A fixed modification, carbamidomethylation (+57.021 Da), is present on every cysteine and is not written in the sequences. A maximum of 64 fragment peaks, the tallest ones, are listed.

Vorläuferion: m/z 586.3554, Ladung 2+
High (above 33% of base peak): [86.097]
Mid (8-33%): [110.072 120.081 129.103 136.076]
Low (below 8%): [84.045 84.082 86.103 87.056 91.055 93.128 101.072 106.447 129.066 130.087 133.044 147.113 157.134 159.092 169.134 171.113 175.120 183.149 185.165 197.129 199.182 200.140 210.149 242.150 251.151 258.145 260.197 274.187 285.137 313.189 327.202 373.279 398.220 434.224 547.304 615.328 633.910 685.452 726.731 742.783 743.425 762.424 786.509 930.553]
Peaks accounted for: 147.113 -> y1 +K; 260.197 -> y2 +L; 373.279 -> y3 +L; 685.452 -> y6 +VVN; 786.509 -> y7 +T; 930.553 -> y9 +GS; 129.066 -> b2 +GA; 242.150 -> b3 +L; 129.103 -> y1-H2O; 130.087 -> y1-NH3; 101.072 -> a2; 171.113 -> int(LG); 258.145 -> int(LGS); 313.189 -> int(VVN); 327.202 -> int(VNL); 84.082 -> imm. K-NH3; 86.097 -> imm. L/I; 87.056 -> imm. N
Proposed sequence: GALGSTVVNLLK
Reliability: 0.99
Modifications: none | Theoretical neutral mass: 1170.6972 Da | Error: -0.8 ppm | Matched intensity: 53% | Backbone bonds with an ion: 7 of 11 | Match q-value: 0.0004 | Precursor neutral mass: 1170.696 Da

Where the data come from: Sample from Elysia crispata. Recorded for this sample: material: mucus; time: adult. The digesting enzyme was trypsin. The peptide ions were fragmented by HCD; the mass spectrometer was Q Exactive.